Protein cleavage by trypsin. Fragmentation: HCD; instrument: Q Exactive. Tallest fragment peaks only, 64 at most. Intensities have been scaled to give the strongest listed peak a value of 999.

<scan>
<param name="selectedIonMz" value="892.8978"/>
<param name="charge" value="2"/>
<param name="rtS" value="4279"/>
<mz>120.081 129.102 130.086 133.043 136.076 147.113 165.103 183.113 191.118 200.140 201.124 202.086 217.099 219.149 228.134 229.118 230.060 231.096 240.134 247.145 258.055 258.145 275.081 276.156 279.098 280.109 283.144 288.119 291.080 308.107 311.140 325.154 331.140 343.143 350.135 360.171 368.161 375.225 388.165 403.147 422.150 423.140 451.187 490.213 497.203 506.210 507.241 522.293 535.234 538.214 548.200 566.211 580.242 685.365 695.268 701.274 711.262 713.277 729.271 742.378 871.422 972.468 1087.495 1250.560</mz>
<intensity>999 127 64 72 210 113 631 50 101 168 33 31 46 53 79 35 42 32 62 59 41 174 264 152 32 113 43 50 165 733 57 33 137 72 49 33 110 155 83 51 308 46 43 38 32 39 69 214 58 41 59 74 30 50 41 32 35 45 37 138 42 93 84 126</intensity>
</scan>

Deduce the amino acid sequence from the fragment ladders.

Precursor m/z 892.8978 at 2+ works out to 1783.781 Da neutral mass.

y ions in order from the C-terminus, measured from water plus a proton (19.018):
y1 147.113: +128.095 = K
y2 276.156: +129.043 = E
y3 375.225: +99.069 = V
y4 522.293: +147.068 = F
y6 742.378: +220.085 = a gap that fits G + Y (order open)
y7 871.422: +129.044 = E
y8 972.468: +101.046 = T
y9 1087.495: +115.027 = D
y10 1250.560: +163.065 = Y
From the last y ion up to MH+: 534.23 = unidentified residues

Start at 1.007 (a proton) and follow the b series from the N-terminus:
b2 308.107: +307.100 = a gap that fits C(+57.02) + F (order open)
b3 422.150: +114.043 = N
b4 535.234: +113.084 = L/I

These singly charged ions give only part of the sequence: {307.100}NLYDTE{220.085}FVEK. Each L may be isoleucine.

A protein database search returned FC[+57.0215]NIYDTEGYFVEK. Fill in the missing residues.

FC[+57.0215] weighs 307.099, for the gap of 307.100.
GY weighs 220.085, for the gap of 220.085.
Whole peptide: calculated 1783.776 Da, measured 1783.781.

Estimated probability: 0.99
Annotation: 147.113 [y1+], 276.156 [y2+], 375.225 [y3+], 522.293 [y4+], 742.378 [y6+], 871.422 [y7+], 972.468 [y8+], 1087.495 [y9+], 1250.560 [y10+], 308.107 [b2+], 422.150 [b3+], 535.234 [b4+], 129.102 [y1-H2O+], 130.086 [y1-NH3+], 258.145 [y2-H2O+], 280.109 [a2+], 507.241 [a4+], 200.140 [int(NI-CO)], 201.124 [int(VE-CO)], 219.149 [int(FV-CO)], 228.134 [int(NI)], 229.118 [int(VE)], 231.096 [int(TE)], 247.145 [int(FV)], 275.081 [int(C[+57.0215]N)], 279.098 [int(YD)], 283.144 [int(YF-CO)], 288.119 [int(TEG)], 311.140 [int(YF)], 350.135 [int(EGY)], 368.161 [int(GYF)], 388.165 [int(C[+57.0215]NI)], 403.147 [int(DTEG)], 451.187 [int(TEGY)], 497.203 [int(EGYF)], 120.081 [F immonium], 133.043 [C(cam) immonium], 136.076 [Y immonium]